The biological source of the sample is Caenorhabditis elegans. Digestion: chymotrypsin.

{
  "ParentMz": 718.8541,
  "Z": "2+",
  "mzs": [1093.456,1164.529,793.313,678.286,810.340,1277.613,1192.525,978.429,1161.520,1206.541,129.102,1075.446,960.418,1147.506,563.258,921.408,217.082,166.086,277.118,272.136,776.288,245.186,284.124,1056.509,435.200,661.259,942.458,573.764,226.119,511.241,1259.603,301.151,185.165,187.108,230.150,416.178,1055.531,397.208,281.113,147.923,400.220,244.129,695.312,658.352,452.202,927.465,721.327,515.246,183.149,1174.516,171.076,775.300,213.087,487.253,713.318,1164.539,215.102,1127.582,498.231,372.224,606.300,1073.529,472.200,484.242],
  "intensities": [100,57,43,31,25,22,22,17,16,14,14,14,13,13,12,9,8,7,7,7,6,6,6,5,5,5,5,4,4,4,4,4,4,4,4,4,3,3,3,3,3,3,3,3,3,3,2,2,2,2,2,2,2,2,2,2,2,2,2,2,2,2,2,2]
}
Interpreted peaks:
ion	m/z
y2	245.186
b2	272.136
b3	435.200
b4	563.258
b5	678.286
b6	793.313
b7	921.408
b8	978.429
b9	1093.456
b10	1192.525
b5-NH3	661.259
b6-H2O	775.300
b6-NH3	776.288
b7-H2O++	452.202
b8-H2O	960.418
b9-H2O	1075.446
b10-H2O	1174.516
a10	1164.529
internal DV-CO	187.108
internal DV	215.102
internal DK	244.129
internal DKG	301.151
internal KGDV	400.220
internal DDKG	416.178
Ranking: {"RDYQDDKGDVIL": "99%"}
PTMs: none | Precursor error: -0.5 ppm | Cleavages seen: 9 of 11 | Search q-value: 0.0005 | From protein: Eukaryotic translation initiation factor 4C (eif-1.a, Q9TXU7) | Position in protein: 82-93 | Taxon: Caenorhabditis elegans | Measured neutral mass: 1435.694 Da | Stretches of unproven order: R1-D2